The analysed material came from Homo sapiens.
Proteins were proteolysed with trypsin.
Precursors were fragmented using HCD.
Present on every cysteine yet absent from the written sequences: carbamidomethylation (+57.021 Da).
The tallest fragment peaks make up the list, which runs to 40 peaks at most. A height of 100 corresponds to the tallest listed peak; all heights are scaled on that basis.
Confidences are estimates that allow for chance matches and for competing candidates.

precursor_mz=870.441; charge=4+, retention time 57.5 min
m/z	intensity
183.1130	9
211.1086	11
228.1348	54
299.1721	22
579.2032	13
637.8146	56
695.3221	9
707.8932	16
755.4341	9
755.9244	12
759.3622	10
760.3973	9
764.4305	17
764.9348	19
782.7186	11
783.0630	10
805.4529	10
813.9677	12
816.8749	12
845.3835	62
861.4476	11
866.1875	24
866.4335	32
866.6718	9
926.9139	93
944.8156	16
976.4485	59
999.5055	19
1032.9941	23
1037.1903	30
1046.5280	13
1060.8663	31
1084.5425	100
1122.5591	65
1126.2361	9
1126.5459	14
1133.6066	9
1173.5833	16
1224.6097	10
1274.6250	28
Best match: INAANYASVKTPALIVYGDQDPMGQTSFEHLK (99%)
Matched intensity: 91%
Bond coverage: 17 of 31
From protein: Putative protein-lysine deacylase ABHD14B (ABHD14B, Q96IU4)
Protein positions: 142-173
Species: Homo sapiens
Neutral mass: 3477.735 Da
Ion assignments:
* 1084.5425 = y30^3+
* 926.9139 = y16^2+
* 1122.5591 = y31^3+
* 845.3835 = y15^2+
* 976.4485 = y17^2+
* 637.8146 = y11^2+
* 228.1348 = b2
* 866.4335 = precursor-17^4+ 13C
* 1060.8663 = y29^3+
* 1037.1903 = y28^3+
* 1274.6250 = y11
* 866.1875 = precursor-17^4+
* 1032.9941 = y18^2+
* 299.1721 = b3
* 764.9348 = b15^2+ 13C
* 764.4305 = b15^2+
* 944.8156 = y26^3+
* 1173.5833 = y21^2+
* 707.8932 = b14^2+
* 1046.5280 = y9
* 816.8749 = y14^2+
* 755.9244 = b15-17^2+
* 813.9677 = b16^2+
* 211.1086 = b2-17
* 782.7186 = y21^3+
* 861.4476 = y7
* 759.3622 = y13^2+
* 805.4529 = b16-17^2+
* 695.3221 = y12^2+
* 755.4341 = b15-18^2+
* 1133.6066 = b11
* 760.3973 = y6